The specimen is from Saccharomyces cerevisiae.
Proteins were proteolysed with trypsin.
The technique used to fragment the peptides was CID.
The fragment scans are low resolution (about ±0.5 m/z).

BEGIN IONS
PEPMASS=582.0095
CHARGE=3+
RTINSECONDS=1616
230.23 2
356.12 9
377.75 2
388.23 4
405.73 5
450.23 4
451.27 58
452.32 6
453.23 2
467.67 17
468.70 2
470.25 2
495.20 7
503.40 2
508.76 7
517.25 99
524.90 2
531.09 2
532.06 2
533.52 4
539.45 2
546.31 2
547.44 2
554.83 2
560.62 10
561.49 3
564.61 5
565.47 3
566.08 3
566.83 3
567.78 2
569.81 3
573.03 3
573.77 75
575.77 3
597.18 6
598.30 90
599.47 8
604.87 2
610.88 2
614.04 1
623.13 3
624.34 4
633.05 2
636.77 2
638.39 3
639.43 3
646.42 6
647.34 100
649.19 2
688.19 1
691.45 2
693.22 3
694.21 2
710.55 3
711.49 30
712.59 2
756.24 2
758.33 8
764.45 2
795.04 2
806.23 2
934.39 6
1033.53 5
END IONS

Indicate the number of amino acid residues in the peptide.
10 amino acid residues.

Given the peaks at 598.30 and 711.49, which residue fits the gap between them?
Here the gap is 113.19, a match for leucine or isoleucine (L/I) with its residue mass of 113.08.

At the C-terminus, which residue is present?
Lysine (K).

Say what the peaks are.
356.12,y3++
405.73,y4++
451.27,y1
452.32,y1 13C
467.67,b6++
517.25,b7++
573.77,b8++
598.30,y2
599.47,y2 13C
647.34,b9++
691.45,b4
711.49,y3
712.59,y3 13C
934.39,b6
1033.53,b7

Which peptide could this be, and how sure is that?
(+304.21)-GSLENEVLFK(+304.21)
Conf.: 0.99

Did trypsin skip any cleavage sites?
No, none.

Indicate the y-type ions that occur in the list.
y1, y2, y3 and y4.

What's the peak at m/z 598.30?
m/z 598.30 represents y2, namely the last 2 residues (FK), charge 1+.

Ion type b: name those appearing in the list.
b4, b6, b7, b8 and b9.